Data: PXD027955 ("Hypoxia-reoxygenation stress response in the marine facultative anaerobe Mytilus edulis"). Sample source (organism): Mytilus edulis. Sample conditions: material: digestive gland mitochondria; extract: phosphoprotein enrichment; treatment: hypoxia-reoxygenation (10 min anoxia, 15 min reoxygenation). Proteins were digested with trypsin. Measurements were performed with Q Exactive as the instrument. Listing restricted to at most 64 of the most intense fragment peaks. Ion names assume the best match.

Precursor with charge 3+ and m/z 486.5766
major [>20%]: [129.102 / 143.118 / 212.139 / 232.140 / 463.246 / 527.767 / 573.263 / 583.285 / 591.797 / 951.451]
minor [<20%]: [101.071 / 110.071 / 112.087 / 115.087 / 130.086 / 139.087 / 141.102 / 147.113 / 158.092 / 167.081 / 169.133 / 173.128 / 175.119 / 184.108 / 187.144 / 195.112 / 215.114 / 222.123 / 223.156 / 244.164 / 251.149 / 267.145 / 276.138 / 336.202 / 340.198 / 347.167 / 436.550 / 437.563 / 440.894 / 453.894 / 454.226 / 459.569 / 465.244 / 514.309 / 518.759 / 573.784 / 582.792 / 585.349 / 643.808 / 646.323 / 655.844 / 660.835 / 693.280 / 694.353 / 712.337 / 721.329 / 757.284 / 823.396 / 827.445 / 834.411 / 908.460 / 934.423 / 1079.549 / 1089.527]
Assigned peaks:
mz,ion
175.119,y1
232.140,y2
347.167,y3
573.263,y5
463.246,y8(2+)
527.767,y9(2+)
591.797,y10(2+)
655.844,y11(2+)
437.563,y11(3+)
276.138,b2
158.092,y1-NH3
215.114,y2-NH3
908.460,y8-NH3
518.759,y9-H2O(2+)
582.792,y10-H2O(2+)
583.285,y10-NH3(2+)
212.139,b2-CH4SO
340.198,b3-CH4SO
712.337,b6-NH3
465.244,precursor-CH4SO(3+)
454.226,internal QEPV
694.353,internal PVRPED
101.071,imm Q
112.087,imm R-NH3
First choice: M(+15.99)KQEPVRPEDGR (99%)
PTMs: oxidation on M1
Source protein: RHOA (MEDL_52839, A0A8S3U317)
Position in protein: 223-234
Taxon: Mytilus edulis
Order not fixed by the main ion series: P5-R7, P8-E9